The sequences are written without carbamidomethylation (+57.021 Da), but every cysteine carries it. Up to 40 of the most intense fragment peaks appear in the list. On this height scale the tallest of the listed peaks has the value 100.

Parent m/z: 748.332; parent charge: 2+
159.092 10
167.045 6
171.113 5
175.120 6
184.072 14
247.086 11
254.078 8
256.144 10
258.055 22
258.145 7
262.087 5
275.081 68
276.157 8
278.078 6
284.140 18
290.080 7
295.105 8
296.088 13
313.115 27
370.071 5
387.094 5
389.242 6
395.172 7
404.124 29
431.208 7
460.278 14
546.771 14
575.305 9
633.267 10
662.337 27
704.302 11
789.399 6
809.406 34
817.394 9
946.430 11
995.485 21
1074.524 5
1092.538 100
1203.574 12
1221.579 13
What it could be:
#1 NCEPWFSDALEK (0.99)
Chemical formula: C66H94N16O22S
Intensity explained: 79%
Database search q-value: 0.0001
Order taken from the database: N1-C2, E11-K12
Assignments: immonium W (159.092), a2 (247.086), internal PW-CO (256.144), b2-NH3 (258.055), y2-H2O (258.145), internal CE-CO (262.087), b2 (275.081), y2 (276.157), internal PW (284.140), internal CE (290.080), b3-NH3 (387.094), y3 (389.242), b3 (404.124), internal PWF (431.208), y4 (460.278), y9++ (546.771), y5 (575.305), internal PWFSD (633.267), y6 (662.337), internal PWFSDA (704.302), y7 (809.406), y8 (995.485), y9-H2O (1074.524), y9 (1092.538), y10-H2O (1203.574), y10 (1221.579)

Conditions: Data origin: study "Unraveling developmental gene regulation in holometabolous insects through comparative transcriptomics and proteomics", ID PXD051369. organism=Bombyx mori. Recorded for this sample: material: whole animal; time: pupa, day 3 post-pupation; stage: pupa. Enzymatic digestion was performed using trypsin. The spectra come from Orbitrap Exploris 480, and fragmentation was by HCD.